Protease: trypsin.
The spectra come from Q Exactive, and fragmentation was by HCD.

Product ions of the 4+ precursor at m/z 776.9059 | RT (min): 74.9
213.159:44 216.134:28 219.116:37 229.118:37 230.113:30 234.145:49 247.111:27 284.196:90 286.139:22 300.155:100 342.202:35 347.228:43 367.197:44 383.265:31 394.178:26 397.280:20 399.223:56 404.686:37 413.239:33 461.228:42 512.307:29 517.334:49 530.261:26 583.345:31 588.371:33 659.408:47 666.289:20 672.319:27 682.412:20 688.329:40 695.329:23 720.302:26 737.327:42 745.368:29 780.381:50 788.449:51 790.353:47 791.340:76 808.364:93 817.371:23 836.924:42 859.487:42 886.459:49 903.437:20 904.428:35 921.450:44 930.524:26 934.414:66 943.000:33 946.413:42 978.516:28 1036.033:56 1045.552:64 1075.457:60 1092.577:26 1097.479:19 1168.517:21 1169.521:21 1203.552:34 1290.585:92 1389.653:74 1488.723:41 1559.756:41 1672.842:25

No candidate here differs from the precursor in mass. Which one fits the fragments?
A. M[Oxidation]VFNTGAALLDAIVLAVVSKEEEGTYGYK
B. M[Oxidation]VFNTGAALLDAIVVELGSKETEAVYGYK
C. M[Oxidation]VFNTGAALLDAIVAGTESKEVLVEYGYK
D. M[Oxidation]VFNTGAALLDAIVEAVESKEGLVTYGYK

It is A, M[Oxidation]VFNTGAALLDAIVLAVVSKEEEGTYGYK. b and y ions matched to peaks: 26 for A, 15 for B, 15 for C and 15 for D.

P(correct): 0.99
Marked peaks:
int(IV) 213.16
int(SK) 216.13
a2 219.12
int(LD) 229.12
int(TGA) 230.11
b2 247.11
int(AIV) 284.20
int(LDA) 300.16
int(LLD) 342.20
y3 367.20
int(VLAV) 383.27
b3 394.18
int(AIVL) 397.28
int(DAIV) 399.22
int(ALLD) 413.24
y4 530.26
b6 666.29
y6 688.33
y12^2+ 695.33
b7-NH3 720.30
b7 737.33
y14^2+ 780.38
b8-H2O 790.35
b8-NH3 791.34
b8 808.36
y7 817.37
y15^2+ 836.92
y16^2+ 886.46
b9-H2O 903.44
b9-NH3 904.43
b9 921.45
y17^2+ 943.00
y8 946.41
y18^2+ 978.52
y19^2+ 1036.03
y9 1075.46
y20^2+ 1092.58
y10 1203.55
y11 1290.59
y12 1389.65
y13 1488.72
y14 1559.76
y15 1672.84